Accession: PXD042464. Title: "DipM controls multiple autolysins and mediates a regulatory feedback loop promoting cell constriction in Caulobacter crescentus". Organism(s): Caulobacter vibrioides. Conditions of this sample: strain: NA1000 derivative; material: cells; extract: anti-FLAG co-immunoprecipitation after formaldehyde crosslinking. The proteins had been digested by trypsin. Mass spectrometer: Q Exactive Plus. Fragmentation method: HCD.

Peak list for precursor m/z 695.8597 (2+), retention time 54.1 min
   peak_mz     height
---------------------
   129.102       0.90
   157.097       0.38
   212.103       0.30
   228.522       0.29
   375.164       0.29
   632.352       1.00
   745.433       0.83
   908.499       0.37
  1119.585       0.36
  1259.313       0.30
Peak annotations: 632.35 y5, 129.10 a2, 745.43 y6, 157.10 b2, 908.50 y7, 1119.59 y9, 212.10 PN internal, 375.16 PNY internal
Call: GVDPNYLAWSLR - 0.90
Molecular formula: C64H95N17O18 | Mass error: +0.5 ppm | Protein match: Type I restriction-modification system specificity subunit (CCNA_00657, A0A0H3C7H7)